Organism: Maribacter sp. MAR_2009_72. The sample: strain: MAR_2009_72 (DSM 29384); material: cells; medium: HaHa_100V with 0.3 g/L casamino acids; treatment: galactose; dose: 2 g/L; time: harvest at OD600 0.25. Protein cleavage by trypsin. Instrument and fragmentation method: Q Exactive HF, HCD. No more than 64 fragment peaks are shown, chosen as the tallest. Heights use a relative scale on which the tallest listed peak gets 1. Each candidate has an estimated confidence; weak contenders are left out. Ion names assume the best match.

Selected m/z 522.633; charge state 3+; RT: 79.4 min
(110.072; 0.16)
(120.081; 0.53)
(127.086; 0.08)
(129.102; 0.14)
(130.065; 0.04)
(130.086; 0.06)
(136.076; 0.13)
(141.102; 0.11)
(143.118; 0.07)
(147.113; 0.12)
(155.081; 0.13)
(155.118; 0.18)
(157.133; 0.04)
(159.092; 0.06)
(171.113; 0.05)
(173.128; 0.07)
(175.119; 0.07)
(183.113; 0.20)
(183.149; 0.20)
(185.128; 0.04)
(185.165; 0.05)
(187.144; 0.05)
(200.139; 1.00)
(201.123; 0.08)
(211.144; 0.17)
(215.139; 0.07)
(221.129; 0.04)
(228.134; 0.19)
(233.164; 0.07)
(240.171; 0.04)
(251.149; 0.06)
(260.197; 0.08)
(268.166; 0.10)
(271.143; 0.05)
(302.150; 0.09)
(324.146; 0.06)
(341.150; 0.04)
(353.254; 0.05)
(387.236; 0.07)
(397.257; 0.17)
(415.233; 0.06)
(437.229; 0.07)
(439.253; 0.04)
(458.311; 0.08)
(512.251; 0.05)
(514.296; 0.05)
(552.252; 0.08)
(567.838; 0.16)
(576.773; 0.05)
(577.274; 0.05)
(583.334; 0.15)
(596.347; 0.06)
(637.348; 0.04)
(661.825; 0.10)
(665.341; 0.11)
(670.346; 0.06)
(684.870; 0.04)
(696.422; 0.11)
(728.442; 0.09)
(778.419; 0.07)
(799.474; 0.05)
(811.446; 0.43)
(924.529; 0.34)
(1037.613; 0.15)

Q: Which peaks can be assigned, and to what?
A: 147.113 is y1 +K; 260.197 is y2 +L; 397.257 is y3 +H; 583.334 is y4 +W; 696.422 is y5 +L; 811.446 is y6 +D; 924.529 is y7 +I; 1037.613 is y8 +L; 567.838 is y9^2+ +P; 596.347 is y10^2+ +G; 228.134 is b2 +NI; 129.102 is y1-H2O; 130.086 is y1-NH3; 512.251 is b5-NH3; 200.139 is a2; 127.086 is int GP-CO; 155.081 is int GP; 183.149 is int PL-CO; 211.144 is int PL; 251.149 is int HL; 268.166 is int GPL; 302.150 is int FGP; 324.146 is int WH; 415.233 is int IFGP; 437.229 is int LWH; 439.253 is int PLID; 552.252 is int DLWH; 110.072 is immonium H; 120.081 is immonium F; 159.092 is immonium W

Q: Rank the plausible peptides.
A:
#1 NIFGPLIDLWHLK | very strong

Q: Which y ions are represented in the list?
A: y1, y2, y3, y4, y5, y6, y7, y8, y9 and y10.

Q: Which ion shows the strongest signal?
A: The peak at m/z 200.139 belongs to a2, i.e. the first 2 residues (NI), charge 1+, minus CO.

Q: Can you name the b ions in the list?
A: b2.

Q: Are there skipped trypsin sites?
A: Count: 0.